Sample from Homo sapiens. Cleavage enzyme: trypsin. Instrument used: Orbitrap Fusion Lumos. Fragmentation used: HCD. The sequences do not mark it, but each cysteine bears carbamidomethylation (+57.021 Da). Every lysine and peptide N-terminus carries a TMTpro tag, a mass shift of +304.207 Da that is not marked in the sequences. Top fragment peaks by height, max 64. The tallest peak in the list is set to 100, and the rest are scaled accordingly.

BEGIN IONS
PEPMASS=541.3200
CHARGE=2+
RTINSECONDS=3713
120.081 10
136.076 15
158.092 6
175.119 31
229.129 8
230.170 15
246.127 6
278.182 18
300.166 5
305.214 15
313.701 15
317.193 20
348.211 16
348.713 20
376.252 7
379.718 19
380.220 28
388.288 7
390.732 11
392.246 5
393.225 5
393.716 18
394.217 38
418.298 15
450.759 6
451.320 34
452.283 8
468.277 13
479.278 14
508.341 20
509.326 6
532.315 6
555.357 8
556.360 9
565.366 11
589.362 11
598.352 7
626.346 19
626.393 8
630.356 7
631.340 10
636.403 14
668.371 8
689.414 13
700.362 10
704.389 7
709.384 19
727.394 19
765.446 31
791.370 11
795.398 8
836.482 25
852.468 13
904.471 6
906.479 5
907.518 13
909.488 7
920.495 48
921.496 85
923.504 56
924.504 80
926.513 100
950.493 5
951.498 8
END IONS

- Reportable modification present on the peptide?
  No, none to report.

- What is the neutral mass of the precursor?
  The neutral mass is 1080.625 Da, from (m/z − 1.00728) × 2.

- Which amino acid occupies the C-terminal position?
  Arginine, written R.

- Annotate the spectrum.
  175.12 is y1, 317.19 is y3, 630.36 is y6, 452.28 is b1, 565.37 is b2, 636.40 is b3, 765.45 is b4, 836.48 is b5, 907.52 is b6, 158.09 is y1-NH3, 229.13 is y2-NH3, 300.17 is y3-NH3, 532.32 is precursor-H2O(2+), 120.08 is imm(F), 305.21 is whole tag

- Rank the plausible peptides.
  FLAEAAR
Match confidence: probable
Could also be: none in contention